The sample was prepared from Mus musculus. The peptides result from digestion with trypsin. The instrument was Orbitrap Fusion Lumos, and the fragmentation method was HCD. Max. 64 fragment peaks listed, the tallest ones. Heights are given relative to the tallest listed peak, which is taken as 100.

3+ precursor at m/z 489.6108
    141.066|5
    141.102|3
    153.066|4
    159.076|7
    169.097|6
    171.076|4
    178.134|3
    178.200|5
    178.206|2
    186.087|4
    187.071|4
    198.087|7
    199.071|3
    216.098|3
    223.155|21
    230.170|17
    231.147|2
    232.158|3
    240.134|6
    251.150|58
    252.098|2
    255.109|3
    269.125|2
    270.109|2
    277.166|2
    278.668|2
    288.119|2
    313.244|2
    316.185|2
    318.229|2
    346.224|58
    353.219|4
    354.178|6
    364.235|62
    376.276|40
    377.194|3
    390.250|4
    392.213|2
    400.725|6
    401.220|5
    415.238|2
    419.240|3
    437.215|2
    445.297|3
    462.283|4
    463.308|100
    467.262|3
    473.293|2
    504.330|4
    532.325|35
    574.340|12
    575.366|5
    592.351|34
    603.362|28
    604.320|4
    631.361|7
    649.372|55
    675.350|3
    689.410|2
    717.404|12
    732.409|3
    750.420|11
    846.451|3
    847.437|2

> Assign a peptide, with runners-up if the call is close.
HLIPAANTGESK[+229.1629] (near certain, 99%)

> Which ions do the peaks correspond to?
- int. TG-H2O, 141.066
- int. PA-CO, 141.102
- int. TG, 159.076
- int. PA, 169.097
- int. AN, 186.087
- int. GE, 187.071
- int. NT-H2O, 198.087
- int. NT, 216.098
- a2, 223.155
- cleaved tag, 230.170
- b4++, 231.147
- y2++, 232.158
- int. PAA, 240.134
- b2, 251.150
- int. TGE-H2O, 270.109
- int. TGE, 288.119
- y4-H2O++, 316.185
- b3-H2O, 346.224
- int. IPAA, 353.219
- int. PAAN, 354.178
- b3, 364.235
- y1, 376.276
- b8-H2O++, 400.725
- b8-NH3++, 401.220
- y2-H2O, 445.297
- y2, 463.308
- a5, 504.330
- b5, 532.325
- y3-H2O, 574.340
- a6, 575.366
- y3, 592.351
- b6, 603.362
- y4-H2O, 631.361
- y4, 649.372
- a7, 689.410
- b7, 717.404
- y5-H2O, 732.409
- y5, 750.420
- y6-H2O, 846.451
- y6-NH3, 847.437